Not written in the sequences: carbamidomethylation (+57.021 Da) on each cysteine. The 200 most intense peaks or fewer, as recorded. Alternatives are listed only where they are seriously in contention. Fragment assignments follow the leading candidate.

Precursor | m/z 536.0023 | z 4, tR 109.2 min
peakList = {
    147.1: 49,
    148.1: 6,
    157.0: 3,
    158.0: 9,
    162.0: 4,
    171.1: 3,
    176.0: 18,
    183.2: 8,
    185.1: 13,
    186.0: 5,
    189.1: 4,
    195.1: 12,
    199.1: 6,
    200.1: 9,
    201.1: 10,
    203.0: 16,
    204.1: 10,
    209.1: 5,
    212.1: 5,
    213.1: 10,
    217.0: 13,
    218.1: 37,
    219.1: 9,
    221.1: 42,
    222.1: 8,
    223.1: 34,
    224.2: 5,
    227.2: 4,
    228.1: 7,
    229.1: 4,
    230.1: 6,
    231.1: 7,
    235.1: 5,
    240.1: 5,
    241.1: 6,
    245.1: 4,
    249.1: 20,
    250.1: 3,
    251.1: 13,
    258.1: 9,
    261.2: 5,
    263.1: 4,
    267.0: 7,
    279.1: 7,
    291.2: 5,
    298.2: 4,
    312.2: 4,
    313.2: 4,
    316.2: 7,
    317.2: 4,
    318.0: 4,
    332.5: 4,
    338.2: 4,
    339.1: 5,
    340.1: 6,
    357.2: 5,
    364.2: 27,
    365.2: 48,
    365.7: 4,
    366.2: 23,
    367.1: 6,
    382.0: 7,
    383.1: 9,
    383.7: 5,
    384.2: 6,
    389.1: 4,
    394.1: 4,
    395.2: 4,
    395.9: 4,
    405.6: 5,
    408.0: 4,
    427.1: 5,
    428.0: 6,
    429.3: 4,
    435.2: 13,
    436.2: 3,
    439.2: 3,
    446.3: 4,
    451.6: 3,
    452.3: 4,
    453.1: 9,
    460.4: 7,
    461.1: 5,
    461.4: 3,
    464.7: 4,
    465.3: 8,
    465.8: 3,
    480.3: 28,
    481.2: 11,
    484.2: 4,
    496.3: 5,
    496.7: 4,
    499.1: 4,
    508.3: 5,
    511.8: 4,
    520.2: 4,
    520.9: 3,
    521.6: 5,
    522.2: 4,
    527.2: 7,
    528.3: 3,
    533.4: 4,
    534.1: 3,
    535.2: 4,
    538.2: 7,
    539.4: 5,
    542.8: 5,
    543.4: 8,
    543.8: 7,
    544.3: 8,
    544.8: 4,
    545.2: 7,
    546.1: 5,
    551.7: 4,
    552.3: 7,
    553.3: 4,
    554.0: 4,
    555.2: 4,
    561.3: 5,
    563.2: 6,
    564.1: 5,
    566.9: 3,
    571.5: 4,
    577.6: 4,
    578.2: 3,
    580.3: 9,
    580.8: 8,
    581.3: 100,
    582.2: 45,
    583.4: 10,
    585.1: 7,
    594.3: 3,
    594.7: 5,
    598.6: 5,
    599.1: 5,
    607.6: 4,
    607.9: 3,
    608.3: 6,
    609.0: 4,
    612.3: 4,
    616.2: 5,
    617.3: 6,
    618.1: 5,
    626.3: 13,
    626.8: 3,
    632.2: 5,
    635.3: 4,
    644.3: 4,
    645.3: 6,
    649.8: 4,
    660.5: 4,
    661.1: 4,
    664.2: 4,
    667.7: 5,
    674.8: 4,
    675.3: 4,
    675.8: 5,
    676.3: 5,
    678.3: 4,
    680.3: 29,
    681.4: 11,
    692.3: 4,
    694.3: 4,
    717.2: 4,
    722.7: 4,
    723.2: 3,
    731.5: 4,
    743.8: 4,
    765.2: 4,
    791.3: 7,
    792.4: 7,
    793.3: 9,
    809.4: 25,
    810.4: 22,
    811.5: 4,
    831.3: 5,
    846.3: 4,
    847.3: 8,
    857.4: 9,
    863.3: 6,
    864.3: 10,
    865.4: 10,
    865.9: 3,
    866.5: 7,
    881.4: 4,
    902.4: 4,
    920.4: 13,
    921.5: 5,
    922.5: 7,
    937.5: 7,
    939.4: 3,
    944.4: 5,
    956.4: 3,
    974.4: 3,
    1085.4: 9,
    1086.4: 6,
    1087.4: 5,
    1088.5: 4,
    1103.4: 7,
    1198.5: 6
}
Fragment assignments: 147.1 y1 | 218.1 y2 | 365.2 y3 | 183.2 y3(2+) | 480.3 y4 | 581.3 y5 | 680.3 y6 | 809.4 y7 | 863.3 b7 | 200.1 y2-H2O | 201.1 y2-NH3 | 920.4 y8-H2O | 383.1 a3 | 481.2 y4 M+1 | 582.2 y5 M+1 | 681.4 y6 M+1 | 921.5 y8-H2O M+1
Proposed sequence: CSYDEHAKLVQ(+0.98)EVTDFAK [0.45]
Neutral mass: 2139.980 Da

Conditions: Sample origin: Mus musculus. The sample was digested using trypsin. Fragment tolerance: 0.5 m/z.